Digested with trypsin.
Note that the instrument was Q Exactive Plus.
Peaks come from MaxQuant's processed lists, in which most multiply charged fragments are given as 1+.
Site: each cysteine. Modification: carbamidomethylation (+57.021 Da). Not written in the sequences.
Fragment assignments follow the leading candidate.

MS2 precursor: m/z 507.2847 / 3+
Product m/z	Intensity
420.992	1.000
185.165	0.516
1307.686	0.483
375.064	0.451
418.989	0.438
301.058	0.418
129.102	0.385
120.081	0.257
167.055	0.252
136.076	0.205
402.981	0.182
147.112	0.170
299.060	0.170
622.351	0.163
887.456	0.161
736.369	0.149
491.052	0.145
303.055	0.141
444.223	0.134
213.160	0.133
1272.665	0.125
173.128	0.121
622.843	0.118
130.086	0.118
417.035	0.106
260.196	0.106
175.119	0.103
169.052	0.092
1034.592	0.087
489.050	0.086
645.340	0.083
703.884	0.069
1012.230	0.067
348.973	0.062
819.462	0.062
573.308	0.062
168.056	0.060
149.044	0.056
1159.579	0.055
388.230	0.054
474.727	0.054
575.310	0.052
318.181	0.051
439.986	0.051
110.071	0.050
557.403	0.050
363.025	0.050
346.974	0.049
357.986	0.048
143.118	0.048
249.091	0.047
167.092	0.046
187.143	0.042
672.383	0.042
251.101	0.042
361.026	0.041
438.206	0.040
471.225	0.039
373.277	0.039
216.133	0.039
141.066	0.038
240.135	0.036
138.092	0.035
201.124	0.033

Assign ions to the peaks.
| m/z | ion |
|---|---|
| 185.17 | a2 |
| 1307.69 | y12 |
| 129.10 | y1-18 |
| 147.11 | y1 |
| 213.16 | b2 |
| 130.09 | y1-17 |
| 260.20 | y2 |
| 1034.59 | y9 |
| 645.34 | y12-18^2 |
| 703.88 | y13^2 |
| 819.46 | y7 |
| 575.31 | y10^2 |
| 557.40 | y5 |
| 187.14 | y3^2 |
| 373.28 | y3 |

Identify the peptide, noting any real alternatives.
#1 LVGTDSKM[+15.9949]DIALLK	99%

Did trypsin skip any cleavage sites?
1 left uncut: after K7.

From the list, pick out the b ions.
b2.